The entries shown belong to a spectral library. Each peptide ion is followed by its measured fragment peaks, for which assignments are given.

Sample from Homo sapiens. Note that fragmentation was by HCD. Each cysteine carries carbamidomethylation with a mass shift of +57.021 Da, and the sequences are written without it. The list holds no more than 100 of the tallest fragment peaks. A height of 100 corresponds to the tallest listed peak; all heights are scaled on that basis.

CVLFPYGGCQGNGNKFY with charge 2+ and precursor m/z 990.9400
BEGIN PEAKS
> 1722.758		2
> 1721.776		3 y15
> 1608.684		7 y14
> 1591.662		2 y14-NH3
> 1461.619		43 y13
> 1444.600		9 y13-NH3
> 1443.619		2
> 1427.579		2
> 1364.572		4 y12
> 1347.550		1 y12-NH3
> 1280.545		6
> 1263.528		4
> 1262.542		2
> 1252.550		1
> 1245.503		1
> 1201.503		9 y11
> 1184.470		3 y11-NH3
> 1152.455		2
> 1144.482		2 y10
> 1134.466		2
> 1133.477		5
> 1116.450		2
> 1087.458		2 y9
> 1020.427		2
> 1005.382		3
> 988.350		1
> 973.493		8
> 972.508		4
> 910.407		2 y8-NH3
> 891.341		1
> 834.307		3
> 804.847		3 y14(2+)
> 799.372		4 y7
> 731.314		8 y13(2+)
> 722.799		1 y13-NH3(2+)
> 720.274		1
> 714.304		1
> 663.254		3 PYGGCQ internal
> 640.773		3
> 632.265		2
> 631.771		1
> 628.305		1 y5
> 520.257		5 b4
> 492.263		5 a4
> 486.270		1
> 475.237		1
> 457.243		2 y3
> 421.192		3
> 407.173		3
> 373.189		68 b3
> 362.151		2
> 360.227		1 VLF internal
> 357.158		1
> 356.165		1
> 355.177		3 b3-H2O
> 345.195		7 a3
> 329.148		3 y2
> 316.165		1
> 308.103		2
> 283.139		1
> 261.159		1 LF internal
> 260.105		100 b2
> 233.163		3 LF-CO internal
> 233.128		3
> 233.110		1
> 232.111		56 a2
> 226.118		2
> 217.132		1
> 215.085		3
> 213.159		2 VL internal
> 187.089		1
> 175.118		2
> 169.097		6
> 141.102		3
> 136.075		2 imm. Y
> 133.043		10 a1
> 129.102		6
> 120.081		8 imm. F
END PEAKS
Confidence: secure, 99%

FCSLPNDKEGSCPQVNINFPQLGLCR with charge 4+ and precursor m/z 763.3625
BEGIN PEAKS
> 1395.561		5 b12
> 1333.671		5
> 1331.689		6 y11
> 1326.575		6
> 1252.595		3
> 1217.664		3
> 1212.532		4
> 1115.495		4
> 1113.460		8
> 1104.559		23 y9
> 1088.509		3
> 1087.527		4 y9-NH3
> 1002.447		3
> 990.514		15 y8
> 955.522		5
> 951.453		5
> 950.454		4
> 888.346		16
> 871.328		3
> 870.342		3
> 860.364		4 b15(2+)
> 850.885		4
> 846.467		3
> 843.448		100 y7
> 826.414		4 y7-NH3
> 813.425		5
> 810.835		5 b14(2+)
> 746.400		13 y6
> 730.405		4
> 729.368		5 y6-NH3
> 728.306		5
> 720.331		4
> 698.286		5 b12(2+)
> 689.777		3 b12-NH3(2+)
> 689.282		3 b12-H2O(2+)
> 684.289		3
> 666.360		5
> 663.789		3
> 618.339		25 y5
> 584.264		3 PNDKE internal
> 556.954		3
> 552.314		4 PQVNI internal
> 508.220		8 b4
> 505.254		33 y4
> 495.761		5 y8(2+)
> 490.208		17 b4-H2O
> 480.228		5 a4
> 478.263		11
> 469.750		3
> 462.216		5
> 455.224		5 PNDK internal
> 448.233		4 y3
> 439.228		9 PQVN internal
> 422.228		39 y7(2+)
> 413.714		4 y7-NH3(2+)
> 395.137		20 b3
> 389.214		5
> 386.147		3 CPQ internal
> 377.126		21 b3-H2O
> 361.152		3 CSL internal
> 343.141		3 CSL-H2O internal
> 342.175		5 QVN internal
> 339.202		4 PQL internal
> 335.148		6 y2
> 327.130		5 PND internal
> 325.186		5 LPN internal
> 318.121		3 y2-NH3
> 308.105		28 b2
> 304.128		14
> 291.079		7
> 286.119		5
> 280.109		5 a2
> 278.113		4
> 262.118		3 NF internal
> 247.147		3
> 246.126		4
> 237.122		3
> 234.123		7 NF-CO internal
> 228.133		17 QV internal
> 226.118		49 PQ internal
> 219.148		8
> 217.097		5
> 214.118		6 VN internal
> 212.102		4 PN internal
> 201.123		6 SL internal
> 200.139		11 QV-CO internal
> 198.123		6 PQ-CO internal
> 191.117		4
> 183.112		4 SL-H2O internal
> 175.118		8 y1
> 173.128		5 SL-CO internal
> 171.112		3 LG internal
> 165.102		26
> 159.091		3
> 136.075		11
> 133.043		10 imm. C(cam)
> 129.102		25
> 120.081		97 imm. F
> 115.087		22
> 110.071		3
END PEAKS
Confidence: secure, 99%

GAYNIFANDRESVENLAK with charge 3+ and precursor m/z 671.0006
BEGIN PEAKS
> 1346.639		4
> 1275.594		6
> 1247.605		2
> 1175.511		3
> 1162.512		7
> 1104.477		3
> 1048.465		4
> 1003.429		2
> 997.470		3
> 941.966		4 y16(2+)
> 933.447		3 y16-NH3(2+)
> 919.420		2
> 912.417		3
> 896.425		5
> 860.434		16 y15(2+)
> 851.923		4 y15-NH3(2+)
> 843.400		16
> 827.409		4
> 803.412		15 y14(2+)
> 779.389		2
> 746.871		43 y13(2+)
> 738.362		4 y13-NH3(2+)
> 696.365		26
> 673.335		20 y12(2+)
> 653.410		5
> 638.309		5
> 637.818		5 y11(2+)
> 597.297		12
> 581.756		4
> 579.259		2
> 574.371		2
> 543.328		5
> 525.317		12
> 523.286		3 y9(2+)
> 520.256		3
> 519.753		3
> 519.255		3 b5
> 507.237		6
> 502.226		5 b5-NH3
> 498.235		7
> 493.244		2
> 491.260		3 a5
> 490.237		2
> 482.272		3
> 474.234		6
> 456.715		6
> 448.718		3
> 445.275		6 y4
> 422.204		20
> 406.170		6 b4
> 397.222		26
> 391.200		3 YNI internal
> 389.141		3 b4-NH3
> 388.290		15
> 361.150		6
> 348.686		5
> 346.175		4
> 339.166		2
> 331.232		5 y3
> 292.128		7 b3
> 284.138		35
> 280.165		2
> 278.113		28
> 275.207		13
> 262.086		2
> 261.086		3
> 257.197		3
> 256.143		6
> 254.161		3
> 250.117		3
> 247.107		3
> 244.095		2
> 242.186		12
> 242.113		2
> 237.122		9
> 233.091		4
> 228.133		7
> 218.149		17 y2
> 217.063		3
> 207.112		4
> 200.139		15 y2-H2O
> 198.087		4
> 197.128		2
> 191.117		2
> 183.112		2
> 173.091		7
> 171.076		4
> 166.086		19
> 153.065		7
> 147.112		20 y1
> 145.097		4
> 136.075		100 imm. Y
> 133.043		5
> 130.086		10 y1-NH3
> 129.102		27 y1-H2O
> 129.066		7 b2
> 125.071		3
> 120.081		21 imm. F
> 119.049		3
> 110.071		3
END PEAKS
Confidence: secure, 99%